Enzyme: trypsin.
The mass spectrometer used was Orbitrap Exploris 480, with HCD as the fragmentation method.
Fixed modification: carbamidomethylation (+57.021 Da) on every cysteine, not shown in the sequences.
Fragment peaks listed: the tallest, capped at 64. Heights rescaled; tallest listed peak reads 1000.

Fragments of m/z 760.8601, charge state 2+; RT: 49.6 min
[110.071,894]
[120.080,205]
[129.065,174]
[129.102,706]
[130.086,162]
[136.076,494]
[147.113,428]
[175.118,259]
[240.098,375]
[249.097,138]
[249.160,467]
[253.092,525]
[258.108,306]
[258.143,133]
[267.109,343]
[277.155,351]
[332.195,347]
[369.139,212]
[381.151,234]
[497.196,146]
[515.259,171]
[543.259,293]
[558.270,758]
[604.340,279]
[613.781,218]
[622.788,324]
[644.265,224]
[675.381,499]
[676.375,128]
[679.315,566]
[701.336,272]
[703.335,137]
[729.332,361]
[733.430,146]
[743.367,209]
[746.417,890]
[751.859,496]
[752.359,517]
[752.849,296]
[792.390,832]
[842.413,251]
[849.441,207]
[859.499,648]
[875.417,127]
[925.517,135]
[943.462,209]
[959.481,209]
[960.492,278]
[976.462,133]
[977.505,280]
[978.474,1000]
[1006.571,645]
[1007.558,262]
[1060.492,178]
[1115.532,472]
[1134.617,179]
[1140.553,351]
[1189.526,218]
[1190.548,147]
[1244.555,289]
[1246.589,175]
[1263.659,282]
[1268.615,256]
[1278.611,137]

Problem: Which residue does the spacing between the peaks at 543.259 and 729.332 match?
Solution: The gap equals 186.073 and corresponds to tryptophan (W), which has a residue mass of 186.079.

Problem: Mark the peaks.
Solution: 147.113 (y1 +K); 332.195 (y3 +GQ); 679.315 (y6 +SME); 792.390 (y7 +L); 978.474 (y8 +W); 1115.532 (y9 +H); 558.270 (y9(2+)); 1244.555 (y10 +E); 622.788 (y10(2+)); 277.155 (b2 +YL); 543.259 (b4 +EH); 729.332 (b5 +W); 842.413 (b6 +L); 1060.492 (b8 +SM); 1189.526 (b9 +E); 129.102 (y1-18); 130.086 (y1-17); 258.143 (y2-17); 613.781 (y10-18(2+)); 249.160 (a2); 515.259 (a4); 701.336 (a5); 751.859 (parent-18(2+)); 752.359 (parent-17(2+)); 249.097 (int EH-18); 267.109 (int EH); 110.071 (Imm-H); 136.076 (Imm-Y)

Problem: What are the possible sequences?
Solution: YLEHWLSMEGQK (fairly high)